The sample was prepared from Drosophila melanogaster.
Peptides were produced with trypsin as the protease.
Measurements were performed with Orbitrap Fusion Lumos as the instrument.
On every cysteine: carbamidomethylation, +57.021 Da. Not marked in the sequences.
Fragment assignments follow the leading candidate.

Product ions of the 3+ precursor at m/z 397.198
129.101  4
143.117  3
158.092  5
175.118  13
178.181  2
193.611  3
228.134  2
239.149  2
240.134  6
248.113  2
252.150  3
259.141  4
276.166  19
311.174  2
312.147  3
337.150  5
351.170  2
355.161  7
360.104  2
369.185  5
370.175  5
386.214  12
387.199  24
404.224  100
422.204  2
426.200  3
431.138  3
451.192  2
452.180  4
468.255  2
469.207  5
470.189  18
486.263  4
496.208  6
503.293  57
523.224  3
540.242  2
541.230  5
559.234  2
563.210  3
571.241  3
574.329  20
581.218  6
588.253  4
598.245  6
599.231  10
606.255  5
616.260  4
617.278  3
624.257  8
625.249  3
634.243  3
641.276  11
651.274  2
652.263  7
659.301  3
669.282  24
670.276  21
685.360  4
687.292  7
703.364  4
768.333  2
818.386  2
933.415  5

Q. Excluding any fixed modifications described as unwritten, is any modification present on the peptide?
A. None to report.

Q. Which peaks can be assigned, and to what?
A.
mz,ion
158.092,y1-NH3
175.118,y1
193.611,y3-H2O 2+
228.134,internal VQ
239.149,b2-H2O
240.134,b2-NH3
252.150,y4 2+
259.141,y2-NH3
276.166,y2
355.161,b3-NH3
360.104,internal DDE
386.214,y3-H2O
387.199,y3-NH3
404.224,y3
431.138,internal DDEA
469.207,b4-H2O
470.189,b4-NH3
486.263,y4-NH3
503.293,y4
574.329,y5
598.245,b5-H2O
599.231,b5-NH3
616.260,b5
659.301,a6
669.282,b6-H2O
685.360,y6-H2O
687.292,b6
703.364,y6
933.415,y8

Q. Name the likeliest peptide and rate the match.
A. QKDDEAVQTR
Estimated confidence: very strong
Other candidates: none

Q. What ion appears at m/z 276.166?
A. Ion: y2. m/z: 276.166. Corresponds to the last 2 residues (TR), charge 1+.